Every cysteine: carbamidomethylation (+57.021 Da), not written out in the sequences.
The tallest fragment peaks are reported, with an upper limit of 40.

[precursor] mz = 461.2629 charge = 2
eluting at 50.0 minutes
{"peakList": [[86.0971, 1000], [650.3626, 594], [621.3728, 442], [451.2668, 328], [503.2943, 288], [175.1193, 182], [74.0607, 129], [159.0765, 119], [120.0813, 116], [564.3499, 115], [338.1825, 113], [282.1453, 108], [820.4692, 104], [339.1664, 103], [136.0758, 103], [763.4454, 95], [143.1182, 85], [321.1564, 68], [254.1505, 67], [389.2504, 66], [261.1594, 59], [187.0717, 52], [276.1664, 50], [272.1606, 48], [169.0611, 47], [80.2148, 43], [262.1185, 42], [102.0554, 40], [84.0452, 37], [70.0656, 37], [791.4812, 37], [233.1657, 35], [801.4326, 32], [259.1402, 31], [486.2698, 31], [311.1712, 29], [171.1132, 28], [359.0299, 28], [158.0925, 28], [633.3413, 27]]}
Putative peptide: TGLFNLTR, probability 99%
PTMs: none; Theoretical neutral mass: 920.5080 Da; Precursor error: +3.6 ppm; Intensity explained: 65%; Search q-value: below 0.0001; Order not shown by the fragments: none
Peaks accounted for:
- 74.0607: a1
- 86.0971: imm L/I
- 120.0813: imm F
- 143.1182: int. GL-CO
- 158.0925: y1-NH3
- 159.0765: b2
- 171.1132: int. GL
- 175.1193: y1
- 233.1657: int. LF-CO
- 254.1505: b3-H2O
- 259.1402: y2-NH3
- 261.1594: int. LF
- 262.1185: int. FN
- 272.1606: b3
- 276.1664: y2
- 389.2504: y3
- 486.2698: y4-NH3
- 503.2943: y4
- 633.3413: y5-NH3
- 650.3626: y5
- 763.4454: y6
- 820.4692: y7

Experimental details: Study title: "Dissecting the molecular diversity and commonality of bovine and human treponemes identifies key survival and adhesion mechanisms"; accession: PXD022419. Experimental condition: organism: Treponema phagedenis; material: cell pellet. The protease here was trypsin. What were the spectra measured on? Q Exactive.